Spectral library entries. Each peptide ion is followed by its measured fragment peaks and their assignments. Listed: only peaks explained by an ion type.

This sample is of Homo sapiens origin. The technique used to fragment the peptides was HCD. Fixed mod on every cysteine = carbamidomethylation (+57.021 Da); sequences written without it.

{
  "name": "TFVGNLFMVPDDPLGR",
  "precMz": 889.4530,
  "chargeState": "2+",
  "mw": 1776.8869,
  "productMz": [120.0812, 175.1192, 211.1446, 221.1287, 228.1346, 249.1237, 271.1400, 285.1568, 387.2020, 442.2777, 502.2299, 557.3050, 604.3476, 614.3302, 615.3144, 632.3423, 761.3998, 762.3845, 769.3843, 868.4534, 999.4924, 1146.5618, 1259.6479, 1373.6868, 1430.7123],
  "I": [26, 19, 7, 38, 7, 42, 9, 5, 6, 100, 14, 29, 5, 7, 10, 11, 5, 6, 100, 35, 45, 61, 13, 5, 17],
  "ann": ["immonium F", "y(1)", "internal-PL", "a(2)", "internal-NL", "b(2)", "internal-VGN", "internal-GNL", "b(4)-H2O", "y(4)", "b(5)-NH3", "y(5)", "a(6)", "b(6)-H2O", "b(6)-NH3", "b(6)", "b(7)-H2O", "b(7)-NH3", "y(7)", "y(8)", "y(9)", "y(10)", "y(11)", "y(12)", "y(13)"]
}
Match confidence: high

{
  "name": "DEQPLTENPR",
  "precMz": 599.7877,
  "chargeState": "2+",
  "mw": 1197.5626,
  "productMz": [175.1185, 183.1490, 211.1431, 217.0814, 244.0919, 245.0762, 272.1713, 355.1248, 373.1337, 386.2130, 404.7178, 405.2133, 413.7239, 468.7479, 515.2570, 616.3043, 729.3882, 808.4321, 809.4174, 826.4393, 937.4739],
  "I": [2, 3, 2, 19, 1, 24, 6, 3, 9, 6, 3, 2, 11, 16, 7, 19, 8, 1, 2, 100, 4],
  "ann": ["y(1)", "internal-PL-CO", "internal-PL", "a(2)", "internal-EN", "b(2)", "y(2)", "b(3)-H2O", "b(3)", "y(3)", "y(7)-H2O++", "y(7)-NH3++", "y(7)++", "y(8)-H2O++", "y(4)", "y(5)", "y(6)", "y(7)-H2O", "y(7)-NH3", "y(7)", "y(8)-NH3"]
}
Match confidence: high